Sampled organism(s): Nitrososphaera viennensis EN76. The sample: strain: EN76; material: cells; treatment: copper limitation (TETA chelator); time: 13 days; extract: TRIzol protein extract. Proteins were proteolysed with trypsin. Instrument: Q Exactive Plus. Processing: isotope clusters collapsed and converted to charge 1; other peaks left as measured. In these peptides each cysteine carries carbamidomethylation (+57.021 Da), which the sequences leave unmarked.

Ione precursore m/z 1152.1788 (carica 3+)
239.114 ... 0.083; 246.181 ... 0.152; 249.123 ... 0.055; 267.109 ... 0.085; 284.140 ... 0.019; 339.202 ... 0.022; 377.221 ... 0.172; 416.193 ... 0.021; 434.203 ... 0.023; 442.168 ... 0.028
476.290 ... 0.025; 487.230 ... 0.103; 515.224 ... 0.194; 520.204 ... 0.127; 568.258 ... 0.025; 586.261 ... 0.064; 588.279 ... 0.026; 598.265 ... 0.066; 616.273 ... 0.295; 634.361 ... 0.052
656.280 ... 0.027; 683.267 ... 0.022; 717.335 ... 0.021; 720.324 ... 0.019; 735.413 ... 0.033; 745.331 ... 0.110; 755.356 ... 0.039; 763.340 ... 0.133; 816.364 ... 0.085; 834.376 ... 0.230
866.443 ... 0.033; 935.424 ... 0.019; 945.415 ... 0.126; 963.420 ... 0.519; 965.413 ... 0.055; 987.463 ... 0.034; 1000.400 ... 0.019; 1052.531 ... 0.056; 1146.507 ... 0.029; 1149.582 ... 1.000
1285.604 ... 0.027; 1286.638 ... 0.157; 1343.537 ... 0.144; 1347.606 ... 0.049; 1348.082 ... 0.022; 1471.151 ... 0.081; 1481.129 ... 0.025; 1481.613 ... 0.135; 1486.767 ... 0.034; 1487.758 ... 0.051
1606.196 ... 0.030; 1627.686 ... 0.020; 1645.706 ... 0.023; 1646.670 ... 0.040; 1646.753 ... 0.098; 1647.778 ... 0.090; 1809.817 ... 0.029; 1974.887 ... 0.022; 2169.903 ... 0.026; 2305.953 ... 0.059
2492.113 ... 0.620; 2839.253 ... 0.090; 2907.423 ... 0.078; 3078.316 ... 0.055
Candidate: TFEHTFAEPGSYDYYCSLHPWMTGTVMVK
Match confidence: 99%
Elemental formula: C158H220N36O46S3; Calculated monoisotopic mass: 3453.5145 Da; Mass error: +0.0 ppm; Backbone bonds with an ion: 16 of 28; Organism: Nitrososphaera viennensis; Order not fixed by the main ion series: T1-F2, E3-H4, P9-C16, S17-L18, G24-T25, V28-K29
What each peak is: y10 = 1149.582, y21 = 2492.113, b8 = 963.420, b5 = 616.273, b7 = 834.376, b4 = 515.224, y3 = 377.221, y11 = 1286.638, y2 = 246.181, b6 = 763.340, int PGSYD = 520.204, b8-18 = 945.415, b6-18 = 745.331, a4 = 487.230, y24 = 2839.253, b7-18 = 816.364, int EH = 267.109, int HT = 239.114, b5-18 = 598.265, b19 = 2305.953, y9 = 1052.531, b26 = 3078.316, b2 = 249.123, y6 = 634.361, y13 13C = 1487.758, y13 = 1486.767, y8 = 866.443, y7 = 735.413, precursor-17^3 = 1146.507, a5 = 588.279, y4 = 476.290, b25-18^2 = 1481.129, int PGSYDY = 683.267, b14-18 = 1627.686, int PW = 284.140, a8 = 935.424